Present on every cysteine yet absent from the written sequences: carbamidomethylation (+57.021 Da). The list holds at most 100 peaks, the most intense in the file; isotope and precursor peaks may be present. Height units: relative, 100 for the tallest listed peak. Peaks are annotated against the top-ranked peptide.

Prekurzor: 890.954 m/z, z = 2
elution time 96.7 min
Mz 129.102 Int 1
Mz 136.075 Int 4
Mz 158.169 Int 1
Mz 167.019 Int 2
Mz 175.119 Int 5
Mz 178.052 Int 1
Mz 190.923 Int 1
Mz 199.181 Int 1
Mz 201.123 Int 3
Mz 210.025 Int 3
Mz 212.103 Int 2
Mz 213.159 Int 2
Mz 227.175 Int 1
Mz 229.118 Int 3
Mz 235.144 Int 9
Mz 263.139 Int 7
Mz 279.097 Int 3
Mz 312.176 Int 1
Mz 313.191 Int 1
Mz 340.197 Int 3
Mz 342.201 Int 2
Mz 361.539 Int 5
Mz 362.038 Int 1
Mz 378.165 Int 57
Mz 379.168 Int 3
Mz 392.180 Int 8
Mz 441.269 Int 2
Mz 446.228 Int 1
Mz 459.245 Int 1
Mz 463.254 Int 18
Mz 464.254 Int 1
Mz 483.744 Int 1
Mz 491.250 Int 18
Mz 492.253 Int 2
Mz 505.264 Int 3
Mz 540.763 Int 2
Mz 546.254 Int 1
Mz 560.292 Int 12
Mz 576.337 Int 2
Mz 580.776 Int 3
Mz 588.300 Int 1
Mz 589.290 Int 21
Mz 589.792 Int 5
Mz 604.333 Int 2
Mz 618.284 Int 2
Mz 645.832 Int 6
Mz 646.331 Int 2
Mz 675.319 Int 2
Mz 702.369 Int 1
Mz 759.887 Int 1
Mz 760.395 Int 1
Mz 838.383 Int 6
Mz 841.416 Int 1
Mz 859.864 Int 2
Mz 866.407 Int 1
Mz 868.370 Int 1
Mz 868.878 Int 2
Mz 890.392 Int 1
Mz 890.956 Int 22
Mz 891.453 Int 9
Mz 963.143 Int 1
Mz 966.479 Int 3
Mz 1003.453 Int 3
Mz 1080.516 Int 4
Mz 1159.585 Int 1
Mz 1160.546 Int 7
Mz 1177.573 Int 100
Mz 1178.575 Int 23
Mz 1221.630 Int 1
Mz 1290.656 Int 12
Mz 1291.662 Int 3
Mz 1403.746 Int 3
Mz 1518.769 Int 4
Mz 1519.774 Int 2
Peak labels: 1177.573 (y_9) | 378.165 (b_3) | 1178.575 (y_9 iso1) | 890.956 (parent²⁺) | 589.290 (y_9²⁺) | 491.250 (b_4) | 463.254 (a_4) | 560.292 (y_4) | 1290.656 (y_10) | 891.453 (parent²⁺ iso1) | 235.144 (a_2) | 392.180 (int. YDI) | 263.139 (b_2) | 1160.546 (y_9-NH3) | 838.383 (y_6) | 645.832 (y_10²⁺) | 175.119 (y_1) | 589.792 (y_9²⁺ iso1) | 136.075 (imm(Y)) | 1080.516 (y_8) | 1518.769 (y_12) | 966.479 (y_7) | 1291.662 (y_10 iso1) | 580.776 (y_9-NH3²⁺) | 340.197 (int. PNK) | 379.168 (b_3 iso1) | 229.118 (int. DI) | 279.097 (int. YD) | 201.123 (int. DI-CO) | 1403.746 (y_11) | 505.264 (int. YDII) | 675.319 (y_5) | 646.331 (y_10²⁺ iso1) | 540.763 (y_8²⁺) | 212.103 (int. PN) | 342.201 (int. DII) | 492.253 (b_4 iso1) | 604.333 (b_5) | 1519.774 (y_12 iso1) | 576.337 (a_5) | 618.284 (int. PNKYD) | 759.887 (y_12²⁺) | 841.416 (y_13²⁺) | 227.175 (int. II) | 464.254 (a_4 iso1) | 199.181 (int. II-CO) | 760.395 (y_12²⁺ iso1) | 312.176 (y_2) | 483.744 (y_7²⁺) | 459.245 (y_3) | 702.369 (y_11²⁺)
Sequences that fit: {"VYDIIPNKYDTFHR": "99%"}
Modified residues: none
Calculated mass: 1779.8944 Da
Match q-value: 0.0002
Protein: NIPSNAP domain-containing protein (C3747_85g204, A0A2V2WKI6)
Protein positions: 21-34

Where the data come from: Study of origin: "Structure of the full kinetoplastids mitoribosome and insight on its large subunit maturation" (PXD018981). Species in the dataset: Leishmania tarentolae and Trypanosoma cruzi cruzi. The proteins were cleaved with trypsin. Instrument for these spectra: Q Exactive.